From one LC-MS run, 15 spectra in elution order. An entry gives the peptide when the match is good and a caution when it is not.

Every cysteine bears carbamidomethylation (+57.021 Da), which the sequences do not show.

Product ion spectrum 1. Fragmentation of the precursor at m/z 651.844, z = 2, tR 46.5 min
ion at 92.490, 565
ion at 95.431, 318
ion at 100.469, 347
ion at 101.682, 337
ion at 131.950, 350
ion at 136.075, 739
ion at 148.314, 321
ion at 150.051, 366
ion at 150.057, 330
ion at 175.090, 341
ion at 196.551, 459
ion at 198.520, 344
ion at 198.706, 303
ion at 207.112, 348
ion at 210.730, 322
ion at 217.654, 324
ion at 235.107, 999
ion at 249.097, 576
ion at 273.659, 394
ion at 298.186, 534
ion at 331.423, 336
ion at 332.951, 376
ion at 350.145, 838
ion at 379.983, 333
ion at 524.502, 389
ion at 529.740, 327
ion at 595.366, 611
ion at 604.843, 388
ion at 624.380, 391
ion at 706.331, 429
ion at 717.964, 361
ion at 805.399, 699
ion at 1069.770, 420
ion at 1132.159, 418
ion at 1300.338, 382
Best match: YALTSGDHGIIR
How sure: 0.60
Precursor neutral mass: 1301.673 Da
Assigned peaks: [(136.075, "immonium Y"), (207.112, "a2"), (235.107, "b2"), (595.366, "y5")]

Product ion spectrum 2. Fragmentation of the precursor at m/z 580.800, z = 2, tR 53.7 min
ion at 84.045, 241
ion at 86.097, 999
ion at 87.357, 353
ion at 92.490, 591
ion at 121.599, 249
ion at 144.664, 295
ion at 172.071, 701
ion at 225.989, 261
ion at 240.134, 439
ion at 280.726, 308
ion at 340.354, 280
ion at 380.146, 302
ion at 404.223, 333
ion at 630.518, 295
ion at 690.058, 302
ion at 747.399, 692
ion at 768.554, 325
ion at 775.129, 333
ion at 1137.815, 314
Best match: GNLETELTQR
How sure: 0.90
Molecular formula: C47H81N15O19
Bonds covered: 3 of 9
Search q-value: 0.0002
Precursor neutral mass: 1159.585 Da
Assigned peaks: [(84.045, "immonium E-H2O"), (86.097, "immonium L/I"), (172.071, "b2"), (404.223, "y3"), (747.399, "y6")]

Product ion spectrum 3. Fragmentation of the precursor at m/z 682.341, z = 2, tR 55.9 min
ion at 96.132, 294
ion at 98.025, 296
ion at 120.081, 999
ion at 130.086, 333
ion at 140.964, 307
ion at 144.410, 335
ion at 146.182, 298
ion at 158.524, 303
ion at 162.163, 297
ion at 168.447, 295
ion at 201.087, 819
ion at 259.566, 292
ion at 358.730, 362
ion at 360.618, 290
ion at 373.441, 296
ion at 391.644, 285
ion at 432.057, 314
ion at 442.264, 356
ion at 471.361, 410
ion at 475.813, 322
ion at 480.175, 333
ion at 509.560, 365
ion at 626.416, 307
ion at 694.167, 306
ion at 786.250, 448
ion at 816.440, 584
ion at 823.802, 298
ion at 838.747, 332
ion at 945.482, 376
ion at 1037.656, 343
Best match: EAAFEPATDTAIK
How sure: 0.90
Molecular formula: C60H94N14O22
Bonds covered: 3 of 12
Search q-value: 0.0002
Precursor neutral mass: 1362.667 Da
Assigned peaks: [(120.081, "immonium F"), (130.086, "y1-NH3"), (201.087, "b2"), (816.440, "y8"), (945.482, "y9")]

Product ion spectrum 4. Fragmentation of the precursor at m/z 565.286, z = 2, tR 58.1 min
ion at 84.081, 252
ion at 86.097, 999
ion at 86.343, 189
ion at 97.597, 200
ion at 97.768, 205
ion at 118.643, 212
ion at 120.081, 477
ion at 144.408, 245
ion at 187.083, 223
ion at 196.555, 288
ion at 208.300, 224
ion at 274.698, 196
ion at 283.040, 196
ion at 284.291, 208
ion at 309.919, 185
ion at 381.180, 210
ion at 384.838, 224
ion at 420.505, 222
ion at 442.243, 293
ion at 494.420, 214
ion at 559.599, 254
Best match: MYLDILM[Oxidation]SK
How sure: 0.55
Alternatives: M[Oxidation]YLDILMSK (0.05)
Too few site-determining ions to place the modification firmly.
Precursor neutral mass: 1128.557 Da
Assigned peaks (best match): [(84.081, "immonium K-NH3"), (86.097, "immonium L/I"), (381.180, "y3")]

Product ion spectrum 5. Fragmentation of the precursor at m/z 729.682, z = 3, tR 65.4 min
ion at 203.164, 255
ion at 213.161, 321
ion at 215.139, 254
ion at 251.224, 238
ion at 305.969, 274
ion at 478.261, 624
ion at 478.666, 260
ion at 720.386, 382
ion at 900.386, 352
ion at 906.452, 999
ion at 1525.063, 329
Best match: LTTTTYPTDGTEGELETTTR
How sure: 0.60
Precursor neutral mass: 2186.024 Da
Assigned peaks: [(215.139, "b2"), (478.261, "y4"), (720.386, "y6"), (906.452, "y8")]

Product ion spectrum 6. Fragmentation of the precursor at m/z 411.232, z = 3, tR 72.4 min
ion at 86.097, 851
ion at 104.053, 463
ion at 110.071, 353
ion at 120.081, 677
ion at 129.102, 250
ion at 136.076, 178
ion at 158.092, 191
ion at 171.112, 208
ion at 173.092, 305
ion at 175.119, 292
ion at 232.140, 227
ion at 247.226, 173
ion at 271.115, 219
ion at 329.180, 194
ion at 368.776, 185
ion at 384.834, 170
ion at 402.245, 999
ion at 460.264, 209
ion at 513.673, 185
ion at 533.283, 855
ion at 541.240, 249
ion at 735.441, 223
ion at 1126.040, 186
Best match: TAVVTGAVMGIGR
How sure: 0.90
Molecular formula: C52H94N16O16S
Bonds covered: 5 of 12
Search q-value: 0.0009
Precursor neutral mass: 1230.674 Da
Assigned peaks: [(86.097, "immonium L/I"), (104.053, "immonium M"), (158.092, "y1-NH3"), (171.112, "int AV"), (173.092, "b2"), (175.119, "y1"), (232.140, "y2"), (329.180, "int VTGA"), (402.245, "y4"), (533.283, "y5")]

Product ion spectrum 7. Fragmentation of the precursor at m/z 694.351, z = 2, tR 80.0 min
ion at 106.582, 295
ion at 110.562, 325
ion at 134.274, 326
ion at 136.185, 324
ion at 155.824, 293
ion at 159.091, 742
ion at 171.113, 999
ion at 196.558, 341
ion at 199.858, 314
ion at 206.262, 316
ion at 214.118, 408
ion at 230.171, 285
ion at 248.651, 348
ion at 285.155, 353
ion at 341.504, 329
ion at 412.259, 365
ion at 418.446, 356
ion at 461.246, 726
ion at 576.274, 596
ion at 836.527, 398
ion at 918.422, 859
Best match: VALWNEVDGQTR
How sure: 0.90
Molecular formula: C60H94N18O20
Bonds covered: 4 of 11
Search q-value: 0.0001
Precursor neutral mass: 1386.687 Da
Assigned peaks: [(159.091, "immonium W"), (171.113, "b2"), (461.246, "y4"), (576.274, "y5"), (918.422, "y8")]

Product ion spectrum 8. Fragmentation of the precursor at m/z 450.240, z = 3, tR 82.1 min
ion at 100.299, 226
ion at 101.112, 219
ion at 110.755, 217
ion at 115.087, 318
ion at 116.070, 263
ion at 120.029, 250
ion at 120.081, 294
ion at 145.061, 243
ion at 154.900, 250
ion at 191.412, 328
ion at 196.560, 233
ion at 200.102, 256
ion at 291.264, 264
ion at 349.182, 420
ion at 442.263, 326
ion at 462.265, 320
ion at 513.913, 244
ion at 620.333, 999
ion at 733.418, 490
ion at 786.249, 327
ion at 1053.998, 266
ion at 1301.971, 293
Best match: AAGSSELLASLSSR
How sure: 0.90
Molecular formula: C55H97N17O22
Bonds covered: 5 of 13
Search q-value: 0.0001
Precursor neutral mass: 1347.698 Da
Assigned peaks: [(115.087, "a2"), (200.102, "b3"), (349.182, "y3"), (462.265, "y4"), (620.333, "y6"), (733.418, "y7")]

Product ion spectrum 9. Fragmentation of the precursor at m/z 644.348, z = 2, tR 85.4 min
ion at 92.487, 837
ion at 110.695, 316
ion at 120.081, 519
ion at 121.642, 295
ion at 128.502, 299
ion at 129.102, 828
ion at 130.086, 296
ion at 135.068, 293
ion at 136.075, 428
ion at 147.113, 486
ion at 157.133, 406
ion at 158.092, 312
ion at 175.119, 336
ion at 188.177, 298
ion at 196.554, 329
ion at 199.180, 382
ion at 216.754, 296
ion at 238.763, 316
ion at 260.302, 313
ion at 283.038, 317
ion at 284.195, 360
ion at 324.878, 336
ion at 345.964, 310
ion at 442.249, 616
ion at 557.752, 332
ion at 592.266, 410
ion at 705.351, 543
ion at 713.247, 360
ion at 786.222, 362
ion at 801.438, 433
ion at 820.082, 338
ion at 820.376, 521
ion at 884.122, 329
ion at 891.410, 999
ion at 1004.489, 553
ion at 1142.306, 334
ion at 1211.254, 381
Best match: IGIIADLDTNSR
How sure: 0.99
Molecular formula: C54H94N16O20
Bonds covered: 6 of 11
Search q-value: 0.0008
Precursor neutral mass: 1286.681 Da
Assigned peaks: [(158.092, "y1-NH3"), (175.119, "y1"), (284.195, "b3"), (592.266, "y5"), (705.351, "y6"), (820.376, "y7"), (891.410, "y8"), (1004.489, "y9")]

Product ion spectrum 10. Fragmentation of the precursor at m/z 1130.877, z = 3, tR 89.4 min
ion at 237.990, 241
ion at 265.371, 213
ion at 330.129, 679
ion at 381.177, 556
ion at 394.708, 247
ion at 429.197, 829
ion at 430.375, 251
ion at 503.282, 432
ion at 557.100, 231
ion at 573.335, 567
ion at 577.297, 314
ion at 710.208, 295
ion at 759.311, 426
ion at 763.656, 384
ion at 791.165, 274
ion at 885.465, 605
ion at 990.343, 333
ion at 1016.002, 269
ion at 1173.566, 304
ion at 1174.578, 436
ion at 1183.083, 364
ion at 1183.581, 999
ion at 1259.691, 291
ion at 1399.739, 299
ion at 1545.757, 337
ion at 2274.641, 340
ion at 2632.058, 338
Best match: [Acetyl]-SAEVENSAPVPPADPSVASPTTASNSPPTSPATSK
How sure: 0.60
Precursor neutral mass: 3389.609 Da
Assigned peaks: [(330.129, "b3"), (381.177, "int PPAD"), (394.708, "y8++"), (429.197, "b4"), (503.282, "y5"), (577.297, "int PVPPAD"), (759.311, "b7"), (885.465, "y9"), (1173.566, "y12"), (1174.578, "y25-NH3++"), (1183.083, "y25++"), (1183.581, "y25++ isotope")]

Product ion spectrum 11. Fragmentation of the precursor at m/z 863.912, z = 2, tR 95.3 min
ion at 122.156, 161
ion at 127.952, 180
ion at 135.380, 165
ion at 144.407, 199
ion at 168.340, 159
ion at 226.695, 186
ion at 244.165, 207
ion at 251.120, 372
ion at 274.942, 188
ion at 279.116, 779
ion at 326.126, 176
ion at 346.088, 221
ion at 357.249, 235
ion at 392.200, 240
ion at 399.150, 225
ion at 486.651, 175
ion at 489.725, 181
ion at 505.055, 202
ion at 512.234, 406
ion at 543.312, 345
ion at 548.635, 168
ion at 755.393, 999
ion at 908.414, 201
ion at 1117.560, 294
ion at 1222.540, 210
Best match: MFIIDQAANDSCTLK
How sure: 0.90
Molecular formula: C73H119N19O25S2
Bonds covered: 4 of 14
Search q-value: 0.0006
Precursor neutral mass: 1725.809 Da
Assigned peaks: [(251.120, "a2"), (279.116, "b2"), (392.200, "b3"), (908.414, "y8"), (1222.540, "y11")]

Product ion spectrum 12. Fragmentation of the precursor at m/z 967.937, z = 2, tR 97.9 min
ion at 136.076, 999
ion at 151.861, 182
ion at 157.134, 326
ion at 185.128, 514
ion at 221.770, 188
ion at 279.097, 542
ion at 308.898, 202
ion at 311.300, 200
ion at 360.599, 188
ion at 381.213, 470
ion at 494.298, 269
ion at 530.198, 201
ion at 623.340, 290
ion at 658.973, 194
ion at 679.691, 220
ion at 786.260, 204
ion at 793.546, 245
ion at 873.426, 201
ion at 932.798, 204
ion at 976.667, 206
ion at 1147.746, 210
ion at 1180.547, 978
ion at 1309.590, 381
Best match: ALYDYEGQEQDELSFK
How sure: 0.90
Molecular formula: C86H123N19O32
Bonds covered: 6 of 15
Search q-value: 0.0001
Precursor neutral mass: 1933.859 Da
Assigned peaks: [(136.076, "immonium Y"), (157.134, "a2"), (185.128, "b2"), (279.097, "int YD"), (381.213, "y3"), (494.298, "y4"), (623.340, "y5"), (1180.547, "y10"), (1309.590, "y11")]

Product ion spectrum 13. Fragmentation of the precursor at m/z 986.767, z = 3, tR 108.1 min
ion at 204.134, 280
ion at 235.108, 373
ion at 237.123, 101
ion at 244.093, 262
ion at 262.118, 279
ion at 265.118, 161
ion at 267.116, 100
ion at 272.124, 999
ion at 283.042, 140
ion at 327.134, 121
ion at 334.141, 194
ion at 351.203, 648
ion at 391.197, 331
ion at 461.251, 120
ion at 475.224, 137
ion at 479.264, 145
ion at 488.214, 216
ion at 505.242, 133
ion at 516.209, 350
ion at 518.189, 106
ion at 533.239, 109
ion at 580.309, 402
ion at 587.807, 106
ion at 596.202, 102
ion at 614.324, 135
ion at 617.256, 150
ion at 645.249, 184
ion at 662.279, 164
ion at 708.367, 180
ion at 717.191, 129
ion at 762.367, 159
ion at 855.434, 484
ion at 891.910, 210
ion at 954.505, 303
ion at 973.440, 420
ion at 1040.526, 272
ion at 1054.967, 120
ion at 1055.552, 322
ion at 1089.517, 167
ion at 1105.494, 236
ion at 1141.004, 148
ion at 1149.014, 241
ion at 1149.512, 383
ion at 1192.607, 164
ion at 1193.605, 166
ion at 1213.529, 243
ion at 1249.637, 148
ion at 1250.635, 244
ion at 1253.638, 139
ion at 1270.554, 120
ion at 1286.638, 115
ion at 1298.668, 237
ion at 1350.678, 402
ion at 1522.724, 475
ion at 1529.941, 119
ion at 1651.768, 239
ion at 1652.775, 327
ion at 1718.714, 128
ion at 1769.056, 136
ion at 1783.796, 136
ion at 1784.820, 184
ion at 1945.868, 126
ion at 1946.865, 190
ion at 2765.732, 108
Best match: VGDFNESTYYMEGDTGHTVFQTQFGK
How sure: 0.99
Molecular formula: C131H184N32O45S
Bonds covered: 21 of 25
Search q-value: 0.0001
Precursor neutral mass: 2957.279 Da
Assigned peaks: [(204.134, "y2"), (237.123, "int TY-CO"), (244.093, "int NE"), (262.118, "int FN"), (265.118, "int TY"), (272.124, "b3"), (327.134, "int YY"), (351.203, "y3"), (461.251, "y4-H2O"), (479.264, "y4"), (505.242, "a5"), (516.209, "b5-NH3"), (533.239, "b5"), (580.309, "y5"), (587.807, "y10-H2O++"), (645.249, "b6-NH3"), (662.279, "b6"), (708.367, "y6"), (855.434, "y7"), (891.910, "y16++"), (954.505, "y8"), (973.440, "y17++"), (1054.967, "y18++"), (1055.552, "y9"), (1105.494, "y19++"), (1149.014, "y20++"), (1149.512, "y20++ isotope"), (1192.607, "y10"), (1193.605, "y10 isotope"), (1213.529, "y21++"), (1249.637, "y11"), (1270.554, "y22++"), (1350.678, "y12"), (1522.724, "y14"), (1651.768, "y15"), (1652.775, "y15 isotope"), (1945.868, "y17"), (1946.865, "y17 isotope")]

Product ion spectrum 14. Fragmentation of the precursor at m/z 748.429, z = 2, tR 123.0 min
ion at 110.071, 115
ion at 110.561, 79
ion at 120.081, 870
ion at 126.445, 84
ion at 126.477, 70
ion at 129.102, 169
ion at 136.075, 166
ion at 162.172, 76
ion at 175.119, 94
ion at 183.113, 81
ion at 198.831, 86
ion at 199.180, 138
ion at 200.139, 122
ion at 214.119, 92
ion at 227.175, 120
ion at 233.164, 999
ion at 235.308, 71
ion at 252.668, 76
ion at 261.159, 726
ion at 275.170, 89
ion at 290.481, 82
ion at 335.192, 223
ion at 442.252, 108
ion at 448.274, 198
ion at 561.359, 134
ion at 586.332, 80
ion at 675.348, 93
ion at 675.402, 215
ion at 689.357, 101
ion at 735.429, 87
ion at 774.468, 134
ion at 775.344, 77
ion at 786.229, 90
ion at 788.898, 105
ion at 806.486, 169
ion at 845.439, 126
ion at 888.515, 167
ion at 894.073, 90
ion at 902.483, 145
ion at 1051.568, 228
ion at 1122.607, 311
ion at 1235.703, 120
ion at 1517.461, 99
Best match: FLIAYNVNLISTK
How sure: 0.99
Molecular formula: C71H114N16O19
Bonds covered: 9 of 12
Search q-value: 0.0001
Precursor neutral mass: 1494.843 Da
Assigned peaks: [(120.081, "immonium F"), (129.102, "y1-H2O"), (136.075, "immonium Y"), (199.180, "int LI-CO"), (214.119, "int NV"), (227.175, "int LI"), (233.164, "a2"), (261.159, "b2"), (335.192, "y3"), (448.274, "y4"), (561.359, "y5"), (675.402, "y6"), (774.468, "y7"), (888.515, "y8"), (1051.568, "y9"), (1122.607, "y10"), (1235.703, "y11")]

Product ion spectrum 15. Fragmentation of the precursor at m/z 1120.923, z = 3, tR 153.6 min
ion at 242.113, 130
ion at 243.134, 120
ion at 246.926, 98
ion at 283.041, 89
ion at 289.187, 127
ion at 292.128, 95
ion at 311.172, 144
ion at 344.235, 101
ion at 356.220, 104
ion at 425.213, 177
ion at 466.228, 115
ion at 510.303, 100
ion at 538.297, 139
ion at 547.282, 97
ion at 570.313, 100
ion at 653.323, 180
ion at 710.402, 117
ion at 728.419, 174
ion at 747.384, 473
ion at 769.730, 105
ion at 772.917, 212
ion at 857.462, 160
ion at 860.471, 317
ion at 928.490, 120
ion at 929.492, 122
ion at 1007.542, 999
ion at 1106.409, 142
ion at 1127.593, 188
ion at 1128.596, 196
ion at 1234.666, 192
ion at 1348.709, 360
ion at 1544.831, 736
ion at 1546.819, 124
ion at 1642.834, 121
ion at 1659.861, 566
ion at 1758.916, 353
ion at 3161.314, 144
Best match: GTTLELLEAQAASGFIVDPVNNIFLTVEEAAK
How sure: 0.90
Molecular formula: C151H242N36O50
Bonds covered: 13 of 31
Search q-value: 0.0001
Precursor neutral mass: 3359.747 Da
Assigned peaks: [(242.113, "b3-H2O"), (243.134, "int LE"), (289.187, "y3"), (292.128, "int SGF"), (311.172, "int PVN"), (356.220, "int LEL"), (425.213, "int PVNN"), (538.297, "int PVNNI"), (710.402, "b7-H2O"), (728.419, "b7"), (747.384, "y7"), (772.917, "y14++"), (857.462, "b8"), (860.471, "y8"), (928.490, "b9"), (929.492, "b9 isotope"), (1007.542, "y9"), (1127.593, "b11"), (1128.596, "b11 isotope"), (1234.666, "y11"), (1348.709, "y12"), (1544.831, "y14"), (1642.834, "y15-NH3"), (1659.861, "y15"), (1758.916, "y16")]

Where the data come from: Source organism: Sparus aurata. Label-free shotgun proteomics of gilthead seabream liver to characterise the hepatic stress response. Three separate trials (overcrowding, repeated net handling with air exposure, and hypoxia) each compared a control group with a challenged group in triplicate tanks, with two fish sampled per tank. Peptides were generated by digestion with trypsin. MS instrument: Q Exactive.